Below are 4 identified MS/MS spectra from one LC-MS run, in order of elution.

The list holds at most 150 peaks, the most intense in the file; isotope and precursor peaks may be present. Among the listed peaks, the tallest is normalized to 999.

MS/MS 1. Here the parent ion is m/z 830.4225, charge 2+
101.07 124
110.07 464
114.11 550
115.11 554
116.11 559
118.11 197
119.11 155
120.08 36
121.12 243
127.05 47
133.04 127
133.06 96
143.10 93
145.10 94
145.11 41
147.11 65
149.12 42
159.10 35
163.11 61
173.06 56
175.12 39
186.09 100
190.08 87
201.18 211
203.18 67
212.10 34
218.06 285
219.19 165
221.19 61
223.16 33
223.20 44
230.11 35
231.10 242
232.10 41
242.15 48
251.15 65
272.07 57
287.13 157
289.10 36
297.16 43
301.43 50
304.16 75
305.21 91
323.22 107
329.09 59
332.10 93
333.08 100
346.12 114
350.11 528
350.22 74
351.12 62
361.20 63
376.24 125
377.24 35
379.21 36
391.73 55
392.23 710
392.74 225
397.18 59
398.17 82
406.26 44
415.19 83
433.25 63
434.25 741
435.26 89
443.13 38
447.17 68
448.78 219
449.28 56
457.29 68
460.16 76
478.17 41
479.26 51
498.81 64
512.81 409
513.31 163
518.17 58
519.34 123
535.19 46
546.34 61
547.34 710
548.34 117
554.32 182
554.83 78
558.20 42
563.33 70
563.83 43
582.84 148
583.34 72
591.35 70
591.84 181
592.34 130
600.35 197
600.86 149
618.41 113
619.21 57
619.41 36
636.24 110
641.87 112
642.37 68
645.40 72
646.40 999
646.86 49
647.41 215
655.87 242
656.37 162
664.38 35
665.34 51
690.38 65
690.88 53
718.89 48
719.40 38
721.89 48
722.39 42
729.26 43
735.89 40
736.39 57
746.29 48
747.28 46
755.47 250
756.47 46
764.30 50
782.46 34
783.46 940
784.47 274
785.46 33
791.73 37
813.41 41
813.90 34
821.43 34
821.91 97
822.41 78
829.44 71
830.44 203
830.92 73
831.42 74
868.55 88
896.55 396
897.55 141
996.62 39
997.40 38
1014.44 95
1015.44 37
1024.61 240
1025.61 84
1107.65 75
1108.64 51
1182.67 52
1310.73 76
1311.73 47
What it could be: {"(+304.21)-EIVHIQTGQC(+57.02)GN": 0.99}
Ions assigned: 101.07 is Q immonium, 110.07 is H immonium, 114.11 is reporter, 115.11 is reporter, 116.11 is reporter, 118.11 is reporter, 119.11 is reporter, 121.12 is reporter, 133.04 is C(cam) immonium, 133.06 is y1, 173.06 is y2-NH3, 186.09 is int GQ, 190.08 is y2, 212.10 is int QT-H2O, 218.06 is int C(+57.02)G, 223.16 is int HI-CO, 230.11 is int QT, 242.15 is int IQ, 251.15 is int HI, 287.13 is int QTG, 289.10 is int QC(+57.02), 332.10 is y3-H2O, 333.08 is y3-NH3, 346.12 is int GQC(+57.02), 350.11 is y3, 350.22 is int IVH, 351.12 is y3 13C, 379.21 is int HIQ, 406.26 is a1, 415.19 is int QTGQ, 434.25 is b1, 435.26 is b1 13C, 447.17 is int TGQC(+57.02), 460.16 is y4-H2O, 478.17 is y4, 512.81 is b6++, 513.31 is b6++ 13C, 518.17 is y5-NH3, 519.34 is a2, 535.19 is y5, 547.34 is b2, 548.34 is b2 13C, 554.32 is b7-H2O++, 554.83 is b7-H2O++ 13C, 563.33 is b7++, 563.83 is b7++ 13C, 582.84 is b8-H2O++, 583.34 is b8-H2O++ 13C, 591.84 is b8++, 592.34 is b8++ 13C, 618.41 is a3, 619.21 is y6-NH3, 619.41 is a3 13C, 636.24 is y6, 646.40 is b3, 646.86 is b9-H2O++, 647.41 is b3 13C, 655.87 is b9++, 656.37 is b9++ 13C, 735.89 is b10++, 736.39 is b10++ 13C, 746.29 is y7-H2O, 747.28 is y7-NH3, 755.47 is a4, 756.47 is a4 13C, 764.30 is y7, 783.46 is b4, 784.47 is b4 13C, 785.46 is b4 13C2, 821.91 is prec-NH3++, 822.41 is prec-NH3++ 13C, 868.55 is a5, 896.55 is b5, 897.55 is b5 13C, 996.62 is a6, 1014.44 is y9, 1015.44 is y9 13C, 1024.61 is b6, 1025.61 is b6 13C, 1107.65 is b7-H2O, 1182.67 is b8, 1310.73 is b9, 1311.73 is b9 13C

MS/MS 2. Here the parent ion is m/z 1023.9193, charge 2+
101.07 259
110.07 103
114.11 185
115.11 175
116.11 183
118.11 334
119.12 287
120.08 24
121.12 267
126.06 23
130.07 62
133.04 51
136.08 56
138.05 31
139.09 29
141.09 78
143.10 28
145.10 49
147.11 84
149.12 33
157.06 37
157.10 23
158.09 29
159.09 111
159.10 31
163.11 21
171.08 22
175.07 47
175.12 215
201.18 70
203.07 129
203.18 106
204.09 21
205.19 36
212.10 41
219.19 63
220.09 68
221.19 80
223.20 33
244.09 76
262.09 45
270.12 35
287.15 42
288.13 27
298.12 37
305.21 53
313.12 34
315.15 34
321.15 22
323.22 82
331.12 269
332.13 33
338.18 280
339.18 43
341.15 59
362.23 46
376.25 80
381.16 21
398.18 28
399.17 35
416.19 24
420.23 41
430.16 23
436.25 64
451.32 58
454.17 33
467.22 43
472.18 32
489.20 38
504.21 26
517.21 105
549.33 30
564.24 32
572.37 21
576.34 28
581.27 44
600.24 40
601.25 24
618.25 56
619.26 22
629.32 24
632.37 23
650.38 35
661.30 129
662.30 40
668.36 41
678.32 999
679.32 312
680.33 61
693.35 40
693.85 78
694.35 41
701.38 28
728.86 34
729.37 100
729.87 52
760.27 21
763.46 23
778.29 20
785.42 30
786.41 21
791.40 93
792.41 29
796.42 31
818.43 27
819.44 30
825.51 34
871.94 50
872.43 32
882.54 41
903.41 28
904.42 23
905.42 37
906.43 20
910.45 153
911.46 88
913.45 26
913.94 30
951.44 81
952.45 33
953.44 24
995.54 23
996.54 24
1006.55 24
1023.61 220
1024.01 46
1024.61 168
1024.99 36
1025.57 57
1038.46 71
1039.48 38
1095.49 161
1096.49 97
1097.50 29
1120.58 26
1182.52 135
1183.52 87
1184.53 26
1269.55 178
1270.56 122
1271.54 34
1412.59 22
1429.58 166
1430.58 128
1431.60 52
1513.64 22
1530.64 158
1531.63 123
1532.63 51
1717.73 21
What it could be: {"SDQWTC(+57.02)SSGSC(+57.02)IPNEYR": 0.99}
Ions assigned: 101.07 is Q immonium, 114.11 is reporter, 115.11 is reporter, 116.11 is reporter, 118.11 is reporter, 119.12 is reporter, 121.12 is reporter, 133.04 is C(cam) immonium, 136.08 is Y immonium, 158.09 is y1-NH3, 159.09 is W immonium, 175.07 is a2, 175.12 is y1, 203.07 is b2, 212.10 is int PN, 244.09 is int DQ, 262.09 is int TC(+57.02), 270.12 is int WT-H2O, 287.15 is int QW-CO, 288.13 is int WT, 313.12 is b3-H2O, 315.15 is int QW, 321.15 is y2-NH3, 331.12 is b3, 332.13 is b3 13C, 338.18 is y2, 339.18 is y2 13C, 341.15 is int PNE, 398.18 is int QWT-H2O, 416.19 is int QWT, 467.22 is y3, 504.21 is int PNEY, 517.21 is b4, 564.24 is y4-NH3, 581.27 is y4, 600.24 is b5-H2O, 601.25 is b5-H2O 13C, 618.25 is b5, 661.30 is y5-NH3, 662.30 is y5-NH3 13C, 678.32 is y5, 679.32 is y5 13C, 680.33 is y5 13C2, 760.27 is b6-H2O, 778.29 is b6, 791.40 is y6, 792.41 is y6 13C, 951.44 is y7, 1038.46 is y8, 1095.49 is y9, 1096.49 is y9 13C, 1097.50 is y9 13C2, 1182.52 is y10, 1183.52 is y10 13C, 1184.53 is y10 13C2, 1269.55 is y11, 1270.56 is y11 13C, 1429.58 is y12, 1430.58 is y12 13C, 1431.60 is y12 13C2, 1530.64 is y13, 1531.63 is y13 13C, 1532.63 is y13 13C2

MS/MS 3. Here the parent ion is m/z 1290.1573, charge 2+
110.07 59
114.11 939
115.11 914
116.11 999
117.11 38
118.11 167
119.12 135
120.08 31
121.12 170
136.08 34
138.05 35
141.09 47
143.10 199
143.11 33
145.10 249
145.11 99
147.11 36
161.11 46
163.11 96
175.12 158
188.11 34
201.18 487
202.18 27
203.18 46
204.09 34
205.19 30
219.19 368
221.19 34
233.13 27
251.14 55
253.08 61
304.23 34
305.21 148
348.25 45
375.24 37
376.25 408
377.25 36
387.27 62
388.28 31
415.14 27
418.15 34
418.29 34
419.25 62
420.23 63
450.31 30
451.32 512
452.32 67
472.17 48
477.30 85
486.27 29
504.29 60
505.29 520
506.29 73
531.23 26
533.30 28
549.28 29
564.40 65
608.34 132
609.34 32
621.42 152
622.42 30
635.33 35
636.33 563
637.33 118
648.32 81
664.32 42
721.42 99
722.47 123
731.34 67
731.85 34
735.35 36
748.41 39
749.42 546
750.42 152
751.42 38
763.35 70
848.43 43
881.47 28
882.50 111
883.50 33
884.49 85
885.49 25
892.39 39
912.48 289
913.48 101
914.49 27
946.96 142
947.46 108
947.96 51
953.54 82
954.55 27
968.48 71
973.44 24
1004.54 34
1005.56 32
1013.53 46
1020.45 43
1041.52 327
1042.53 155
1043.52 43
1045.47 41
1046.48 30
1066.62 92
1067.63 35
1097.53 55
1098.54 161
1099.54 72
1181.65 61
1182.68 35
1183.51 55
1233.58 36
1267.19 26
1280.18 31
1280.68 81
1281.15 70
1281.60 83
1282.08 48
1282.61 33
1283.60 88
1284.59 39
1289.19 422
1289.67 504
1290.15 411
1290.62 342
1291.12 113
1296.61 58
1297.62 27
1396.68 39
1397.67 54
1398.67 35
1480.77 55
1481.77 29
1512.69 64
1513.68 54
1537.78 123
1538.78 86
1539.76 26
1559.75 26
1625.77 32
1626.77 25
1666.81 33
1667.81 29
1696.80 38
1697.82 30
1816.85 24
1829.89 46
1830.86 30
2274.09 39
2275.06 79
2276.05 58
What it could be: {"(+304.21)-AEMLYEGPSDDLAC(+57.02)TGIK(+304.21) with an M+1 precursor": 0.99}
Ions assigned: 114.11 is reporter, 115.11 is reporter, 116.11 is reporter, 117.11 is reporter, 118.11 is reporter, 119.12 is reporter, 121.12 is reporter, 136.08 is Y immonium, 305.21 is cleaved tag, 348.25 is a1, 376.25 is b1, 377.25 is b1 13C, 415.14 is int PSDD, 451.32 is y1, 452.32 is y1 13C, 477.30 is a2, 505.29 is b2, 506.29 is b2 13C, 564.40 is y2, 608.34 is a3, 609.34 is a3 13C, 621.42 is y3, 622.42 is y3 13C, 636.33 is b3, 637.33 is b3 13C, 721.42 is a4, 722.47 is y4, 749.42 is b4, 750.42 is b4 13C, 751.42 is b4 13C2, 882.50 is y5, 883.50 is y5 13C, 884.49 is a5, 885.49 is a5 13C, 912.48 is b5, 913.48 is b5 13C, 914.49 is b5 13C2, 953.54 is y6, 954.55 is y6 13C, 1013.53 is a6, 1041.52 is b6, 1042.53 is b6 13C, 1043.52 is b6 13C2, 1066.62 is y7, 1067.63 is y7 13C, 1098.54 is b7, 1099.54 is b7 13C, 1181.65 is y8, 1281.15 is prec-NH3++, 1397.67 is b10, 1398.67 is b10 13C, 1480.77 is y11, 1481.77 is y11 13C, 1512.69 is b11, 1537.78 is y12, 1538.78 is y12 13C, 1625.77 is b12, 1626.77 is b12 13C, 1666.81 is y13, 1667.81 is y13 13C, 1696.80 is b13, 1829.89 is y14

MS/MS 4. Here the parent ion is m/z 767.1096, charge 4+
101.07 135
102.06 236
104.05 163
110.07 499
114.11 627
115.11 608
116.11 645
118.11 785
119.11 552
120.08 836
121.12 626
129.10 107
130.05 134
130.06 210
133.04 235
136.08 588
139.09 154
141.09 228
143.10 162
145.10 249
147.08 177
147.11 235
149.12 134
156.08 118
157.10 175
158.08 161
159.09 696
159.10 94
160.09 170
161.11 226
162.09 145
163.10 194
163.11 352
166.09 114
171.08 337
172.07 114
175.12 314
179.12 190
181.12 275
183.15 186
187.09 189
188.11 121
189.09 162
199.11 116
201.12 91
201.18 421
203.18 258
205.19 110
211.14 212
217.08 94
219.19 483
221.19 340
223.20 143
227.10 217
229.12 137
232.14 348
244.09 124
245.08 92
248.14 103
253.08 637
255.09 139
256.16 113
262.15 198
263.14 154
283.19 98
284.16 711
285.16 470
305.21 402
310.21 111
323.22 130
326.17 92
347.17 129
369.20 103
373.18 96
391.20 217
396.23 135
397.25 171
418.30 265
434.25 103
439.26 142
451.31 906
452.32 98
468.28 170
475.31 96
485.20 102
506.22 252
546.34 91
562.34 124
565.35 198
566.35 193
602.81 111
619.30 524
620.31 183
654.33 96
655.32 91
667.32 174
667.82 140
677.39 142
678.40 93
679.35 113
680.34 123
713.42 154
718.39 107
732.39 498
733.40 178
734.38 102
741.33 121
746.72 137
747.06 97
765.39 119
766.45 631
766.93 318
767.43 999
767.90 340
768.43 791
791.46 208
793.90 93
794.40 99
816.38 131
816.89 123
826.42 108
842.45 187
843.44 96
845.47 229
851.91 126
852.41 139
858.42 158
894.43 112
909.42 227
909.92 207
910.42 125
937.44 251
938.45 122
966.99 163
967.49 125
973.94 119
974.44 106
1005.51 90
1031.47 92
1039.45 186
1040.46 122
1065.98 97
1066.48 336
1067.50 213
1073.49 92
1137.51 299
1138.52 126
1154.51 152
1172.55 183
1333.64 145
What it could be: {"(+304.21)-SGLFGWDHEPSGGADENC(+57.02)LILDESR": 0.99}
Ions assigned: 102.06 is E immonium, 110.07 is H immonium, 114.11 is reporter, 115.11 is reporter, 116.11 is reporter, 118.11 is reporter, 119.11 is reporter, 121.12 is reporter, 133.04 is C(cam) immonium, 159.09 is W immonium, 175.12 is y1, 262.15 is y2, 373.18 is y3-H2O, 391.20 is y3, 506.22 is y4, 562.34 is b3, 602.81 is b8++, 619.30 is y5, 620.31 is y5 13C, 667.32 is b9++, 667.82 is b9++ 13C, 732.39 is y6, 733.40 is y6 13C, 816.38 is b13++, 816.89 is b13++ 13C, 845.47 is y7, 851.91 is b14++, 852.41 is b14++ 13C, 909.42 is b15++, 909.92 is b15++ 13C, 910.42 is b15++ 13C2, 973.94 is b16++, 974.44 is b16++ 13C, 1005.51 is y8, 1333.64 is b9

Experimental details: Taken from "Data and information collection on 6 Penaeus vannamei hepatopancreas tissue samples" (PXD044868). This one is from Penaeus vannamei. Recorded for this sample: material: hepatopancreas; treatment: white spot syndrome virus infection; time: 12 h post infection. The digest was prepared with trypsin. Instrument of acquisition: Q Exactive HF.